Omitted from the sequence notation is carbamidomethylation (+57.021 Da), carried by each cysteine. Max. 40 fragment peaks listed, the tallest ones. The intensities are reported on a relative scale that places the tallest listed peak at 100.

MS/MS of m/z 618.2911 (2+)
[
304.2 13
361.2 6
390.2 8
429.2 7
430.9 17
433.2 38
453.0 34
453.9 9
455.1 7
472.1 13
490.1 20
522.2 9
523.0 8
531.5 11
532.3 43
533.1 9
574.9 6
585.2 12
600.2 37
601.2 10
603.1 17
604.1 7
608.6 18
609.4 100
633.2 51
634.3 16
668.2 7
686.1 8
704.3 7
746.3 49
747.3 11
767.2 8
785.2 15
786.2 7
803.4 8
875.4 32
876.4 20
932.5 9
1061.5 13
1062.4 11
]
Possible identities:
1) SSGEELTVEER | 99%
Modified residues: none
Error: -0.1 ppm
Explained intensity: 77%
Bonds covered: 8 of 10
Measured neutral mass: 1234.568 Da
Order not shown by the fragments: G3-E4, E10-R11
Labelled peaks: y2 304.2, b4 361.2, y7-H2O^2 429.2, y3 433.2, b5-H2O 472.1, b5 490.1, y9-H2O^2 522.2, y9^2 531.5, y4 532.3, y4 13C 533.1, y10^2 574.9, b6-H2O 585.2, b6 603.1, b6 13C 604.1, parent-H2O^2 609.4, y5 633.2, y5 13C 634.3, b7 704.3, y6 746.3, y6 13C 747.3, b8-H2O 785.2, b8-H2O 13C 786.2, b8 803.4, y7 875.4, y7 13C 876.4, b9 932.5, y9 1061.5, y9 13C 1062.4

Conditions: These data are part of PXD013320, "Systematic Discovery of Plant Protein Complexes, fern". The analysed material came from Ceratopteris richardii. The proteins had been digested by trypsin. The spectra were recorded on Orbitrap Fusion. The fragment scans are low resolution (about ±0.5 m/z).